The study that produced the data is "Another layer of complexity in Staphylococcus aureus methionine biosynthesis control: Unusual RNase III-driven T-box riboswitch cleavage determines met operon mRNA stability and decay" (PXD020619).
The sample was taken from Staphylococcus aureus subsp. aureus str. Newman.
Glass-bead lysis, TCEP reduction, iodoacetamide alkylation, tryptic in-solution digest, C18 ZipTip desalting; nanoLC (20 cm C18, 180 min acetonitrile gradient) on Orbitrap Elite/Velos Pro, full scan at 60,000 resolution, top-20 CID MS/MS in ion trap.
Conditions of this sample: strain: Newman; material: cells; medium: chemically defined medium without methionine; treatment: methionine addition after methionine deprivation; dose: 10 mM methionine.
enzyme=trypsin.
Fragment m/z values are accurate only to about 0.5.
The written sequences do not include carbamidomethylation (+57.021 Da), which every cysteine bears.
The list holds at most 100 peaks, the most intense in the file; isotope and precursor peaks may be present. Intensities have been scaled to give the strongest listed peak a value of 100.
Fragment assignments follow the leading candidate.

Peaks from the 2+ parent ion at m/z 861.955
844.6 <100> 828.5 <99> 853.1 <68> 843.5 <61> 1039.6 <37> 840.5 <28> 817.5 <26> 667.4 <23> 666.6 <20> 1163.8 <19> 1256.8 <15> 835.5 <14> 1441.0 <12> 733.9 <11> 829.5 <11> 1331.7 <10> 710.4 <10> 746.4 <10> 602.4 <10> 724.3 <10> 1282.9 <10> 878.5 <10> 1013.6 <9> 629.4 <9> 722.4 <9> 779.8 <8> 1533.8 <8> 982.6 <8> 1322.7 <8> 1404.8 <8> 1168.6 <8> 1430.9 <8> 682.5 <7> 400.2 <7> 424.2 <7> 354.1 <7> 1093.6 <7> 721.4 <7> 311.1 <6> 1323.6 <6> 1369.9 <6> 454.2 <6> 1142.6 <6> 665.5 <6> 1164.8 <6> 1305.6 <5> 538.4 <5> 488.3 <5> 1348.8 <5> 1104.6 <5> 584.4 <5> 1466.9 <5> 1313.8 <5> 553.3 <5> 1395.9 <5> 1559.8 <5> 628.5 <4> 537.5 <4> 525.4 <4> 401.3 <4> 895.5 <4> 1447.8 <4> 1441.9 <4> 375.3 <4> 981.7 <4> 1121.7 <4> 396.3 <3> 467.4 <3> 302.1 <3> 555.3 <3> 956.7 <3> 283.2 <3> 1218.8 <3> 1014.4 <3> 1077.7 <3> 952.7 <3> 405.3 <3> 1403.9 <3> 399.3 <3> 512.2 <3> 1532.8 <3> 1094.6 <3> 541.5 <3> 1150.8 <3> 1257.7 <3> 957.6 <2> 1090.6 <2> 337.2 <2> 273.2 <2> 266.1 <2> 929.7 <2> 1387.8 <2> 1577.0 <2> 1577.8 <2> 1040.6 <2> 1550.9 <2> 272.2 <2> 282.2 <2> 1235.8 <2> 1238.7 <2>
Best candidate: unassigned
Measured neutral mass: 1721.895 Da